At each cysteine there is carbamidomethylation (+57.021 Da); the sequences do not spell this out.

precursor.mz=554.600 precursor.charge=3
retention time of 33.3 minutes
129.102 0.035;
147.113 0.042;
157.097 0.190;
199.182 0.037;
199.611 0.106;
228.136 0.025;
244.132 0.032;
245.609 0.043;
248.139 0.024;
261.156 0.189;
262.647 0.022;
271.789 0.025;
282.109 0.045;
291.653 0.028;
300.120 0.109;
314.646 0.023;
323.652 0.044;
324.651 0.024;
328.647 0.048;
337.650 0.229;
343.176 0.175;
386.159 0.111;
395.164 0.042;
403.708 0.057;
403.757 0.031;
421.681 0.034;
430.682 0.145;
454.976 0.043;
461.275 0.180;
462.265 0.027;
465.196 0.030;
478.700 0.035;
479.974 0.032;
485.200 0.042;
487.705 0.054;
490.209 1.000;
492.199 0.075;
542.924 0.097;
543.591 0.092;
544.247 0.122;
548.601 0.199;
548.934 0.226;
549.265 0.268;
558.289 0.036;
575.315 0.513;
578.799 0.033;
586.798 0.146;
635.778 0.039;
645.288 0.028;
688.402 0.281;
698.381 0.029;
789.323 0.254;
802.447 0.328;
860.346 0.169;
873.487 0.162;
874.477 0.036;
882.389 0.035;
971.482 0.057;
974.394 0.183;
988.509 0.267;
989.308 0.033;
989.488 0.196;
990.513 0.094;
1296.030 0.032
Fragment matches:
- 147.11: y1+
- 261.16: y2+
- 461.28: y4+
- 575.32: y5+
- 688.40: y6+
- 802.45: y7+
- 873.49: y8+
- 988.51: y9+
- 586.80: y11++
- 343.18: b3+
- 490.21: b4+
- 245.61: b4++
- 337.65: b6++
- 789.32: b7+
- 395.16: b7++
- 430.68: b8++
- 974.39: b9+
- 487.71: b9++
- 544.25: b10++
- 129.10: y1-H2O+
- 244.13: y2-NH3+
- 558.29: y5-NH3+
- 971.48: y9-NH3+
- 328.65: b6-H2O++
- 386.16: b7-H2O++
- 421.68: b8-H2O++
- 478.70: b9-H2O++
- 635.78: b12-H2O++
- 548.60: prec-H2O+++
- 548.93: prec-NH3+++
- 228.14: int. NL
- 282.11: int. PSD-H2O
- 300.12: int. PSD
- 485.20: int. PSDAN
- 549.27: prec-NH3+++ iso1
Leading candidate: RDAM(+15.99)PSDANLNSINK
Reliability: 99%
Not ruled out: none found
Modifications: oxidation on M4 | Theoretical neutral mass: 1660.7839 Da | Bond coverage: 10 of 14 | Observed mass: 1660.778 Da | Order taken from the database: R1-A3, P5-S6, S12-I13

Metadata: The material is from Homo sapiens. The digestion used trypsin. Ions fragmented via HCD.